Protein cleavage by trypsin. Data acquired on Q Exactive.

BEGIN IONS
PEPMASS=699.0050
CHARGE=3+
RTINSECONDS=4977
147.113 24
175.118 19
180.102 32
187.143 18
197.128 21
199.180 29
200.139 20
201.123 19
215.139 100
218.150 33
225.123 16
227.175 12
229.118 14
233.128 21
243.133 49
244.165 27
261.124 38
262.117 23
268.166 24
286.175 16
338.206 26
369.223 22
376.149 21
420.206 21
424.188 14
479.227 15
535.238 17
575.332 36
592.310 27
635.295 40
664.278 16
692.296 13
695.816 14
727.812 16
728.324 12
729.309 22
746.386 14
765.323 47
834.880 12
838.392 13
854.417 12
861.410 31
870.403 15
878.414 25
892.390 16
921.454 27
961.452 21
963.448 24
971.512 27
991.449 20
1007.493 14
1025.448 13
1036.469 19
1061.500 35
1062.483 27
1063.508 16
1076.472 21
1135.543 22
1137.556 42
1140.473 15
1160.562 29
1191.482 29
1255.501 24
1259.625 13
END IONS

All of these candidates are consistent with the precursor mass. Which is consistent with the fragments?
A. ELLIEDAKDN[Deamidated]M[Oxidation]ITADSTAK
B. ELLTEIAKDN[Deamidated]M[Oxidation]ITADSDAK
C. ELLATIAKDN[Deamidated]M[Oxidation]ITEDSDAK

C, peptide ELLATIAKDN[Deamidated]M[Oxidation]ITEDSDAK. The counts of b and y ions that match are 4 for A, 7 for B and 16 for C.

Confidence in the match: almost certain, 98%
Matched peaks: {"y1": 147.113, "y2-18": 200.139, "y2-17": 201.123, "a2": 215.139, "y2": 218.150, "b2-18": 225.123, "b2": 243.133, "int. LAT-18": 268.166, "int. LAT": 286.175, "b3-18": 338.206, "y4": 420.206, "y5": 535.238, "y6": 664.278, "y12(2+)": 692.296, "y13-64(2+)": 695.816, "y13(2+)": 727.812, "y7": 765.323, "y15(2+)": 834.880, "b15(2+)": 838.392, "y16-18(2+)": 861.410, "y16(2+)": 870.403, "y8": 878.414, "y9-64": 961.452, "y9": 1025.448, "y10-64": 1076.472, "y10": 1140.473, "y11": 1255.501}